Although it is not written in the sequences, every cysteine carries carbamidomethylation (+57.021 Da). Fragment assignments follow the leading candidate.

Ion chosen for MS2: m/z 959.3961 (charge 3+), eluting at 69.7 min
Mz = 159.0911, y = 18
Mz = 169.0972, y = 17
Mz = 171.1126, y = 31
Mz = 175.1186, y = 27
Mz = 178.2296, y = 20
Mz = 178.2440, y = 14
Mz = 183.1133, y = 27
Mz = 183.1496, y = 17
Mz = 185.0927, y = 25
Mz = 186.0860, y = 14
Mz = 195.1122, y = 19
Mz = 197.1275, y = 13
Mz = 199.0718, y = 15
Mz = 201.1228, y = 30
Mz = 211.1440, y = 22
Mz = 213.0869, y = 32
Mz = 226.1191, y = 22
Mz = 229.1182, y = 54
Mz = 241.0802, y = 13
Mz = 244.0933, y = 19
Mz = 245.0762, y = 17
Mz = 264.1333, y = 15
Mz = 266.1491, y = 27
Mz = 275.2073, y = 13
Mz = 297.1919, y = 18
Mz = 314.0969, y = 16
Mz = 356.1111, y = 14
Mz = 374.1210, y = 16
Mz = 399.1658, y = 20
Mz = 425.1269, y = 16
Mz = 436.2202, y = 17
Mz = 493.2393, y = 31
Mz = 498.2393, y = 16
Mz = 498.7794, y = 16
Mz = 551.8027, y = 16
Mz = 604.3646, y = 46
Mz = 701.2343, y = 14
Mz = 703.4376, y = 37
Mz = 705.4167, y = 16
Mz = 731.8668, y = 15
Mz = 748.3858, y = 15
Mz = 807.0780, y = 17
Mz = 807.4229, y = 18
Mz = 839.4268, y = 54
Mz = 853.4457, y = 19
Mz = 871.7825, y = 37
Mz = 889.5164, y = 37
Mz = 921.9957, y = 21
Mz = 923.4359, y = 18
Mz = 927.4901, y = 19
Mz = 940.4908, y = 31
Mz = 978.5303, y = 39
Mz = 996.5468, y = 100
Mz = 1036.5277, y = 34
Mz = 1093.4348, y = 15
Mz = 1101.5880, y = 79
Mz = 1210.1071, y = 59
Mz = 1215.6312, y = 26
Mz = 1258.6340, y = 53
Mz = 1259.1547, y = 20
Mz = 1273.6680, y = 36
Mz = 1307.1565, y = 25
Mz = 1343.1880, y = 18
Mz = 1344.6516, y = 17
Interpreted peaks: [(275.2073, "y2"), (604.3646, "y5"), (703.4376, "y6"), (889.5164, "y7"), (1101.5880, "y9"), (1215.6312, "y10"), (229.1182, "b2"), (201.1228, "a2"), (356.1111, "int DEE-18"), (374.1210, "int DEE"), (399.1658, "int PDW"), (159.0911, "imm. W")]
Best match: LDEEDT(+79.97)DFEEDNENPDWVSELKK (prob. 0.90)
Modifications: phosphorylation on T6
Precursor error: +2.4 ppm
Explained intensity: 24%
Backbone bonds with an ion: 7 of 22
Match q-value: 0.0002
Organism: Mus musculus
Neutral mass: 2875.166 Da

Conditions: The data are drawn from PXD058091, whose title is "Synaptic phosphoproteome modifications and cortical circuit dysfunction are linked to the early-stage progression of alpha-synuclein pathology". The sample material stems from Mus musculus. Cortex homogenized in ammonium bicarbonate with inhibitors, acetone precipitated, reduced/alkylated (iodoethanol), barocycler trypsin digestion, C18 desalting, PolyMAC phosphopeptide enrichment; nanoLC C18 160-min gradient, Orbitrap Fusion Lumos DDA HCD. Recorded for this sample: strain: C57; material: sensorimotor cortex homogenate; treatment: alpha-synuclein preformed fibrils; time: 3 months post-injection; extract: phosphopeptide enrichment (PolyMAC). Enzyme: trypsin. The mass spectrometer used was Orbitrap Fusion Lumos, with HCD as the fragmentation method.